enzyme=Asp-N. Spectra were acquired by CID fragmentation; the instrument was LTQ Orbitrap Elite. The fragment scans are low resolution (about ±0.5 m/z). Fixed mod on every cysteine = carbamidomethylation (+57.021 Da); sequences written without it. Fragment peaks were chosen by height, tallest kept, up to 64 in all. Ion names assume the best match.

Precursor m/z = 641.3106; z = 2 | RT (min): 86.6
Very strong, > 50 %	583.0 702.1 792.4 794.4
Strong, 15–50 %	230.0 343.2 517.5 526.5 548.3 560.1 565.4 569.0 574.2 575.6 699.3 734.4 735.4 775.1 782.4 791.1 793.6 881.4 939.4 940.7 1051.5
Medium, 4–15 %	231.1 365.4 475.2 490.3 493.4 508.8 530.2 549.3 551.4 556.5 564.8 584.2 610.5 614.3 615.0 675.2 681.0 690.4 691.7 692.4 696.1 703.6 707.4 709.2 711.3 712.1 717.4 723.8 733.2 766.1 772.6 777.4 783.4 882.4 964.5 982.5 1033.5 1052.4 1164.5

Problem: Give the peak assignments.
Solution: 230.0 [b2]; 343.2 [b3]; 490.3 [b4]; 530.2 [b5-NH3]; 583.0 [b10^2]; 707.4 [b6]; 717.4 [y6-H2O]; 735.4 [y6]; 792.4 [y7]; 793.6 [y7+i]; 939.4 [y8]; 964.5 [b8]; 1033.5 [b9-H2O]; 1051.5 [b9]; 1052.4 [b9+i]; 1164.5 [b10]

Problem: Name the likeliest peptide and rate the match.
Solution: DNLFGCKESLV
How sure: firm, 99%
Other candidates: none in contention

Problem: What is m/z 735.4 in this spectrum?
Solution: The peak at m/z 735.4 is assigned to y6, which represents the last 6 residues (CKESLV), charge 1+.

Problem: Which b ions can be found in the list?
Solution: b2, b3, b4, b6, b8, b9 and b10.

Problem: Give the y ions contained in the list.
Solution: y6, y7 and y8.

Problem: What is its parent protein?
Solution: Adenosylhomocysteinase (pi047, O13639), residues 191 to 201.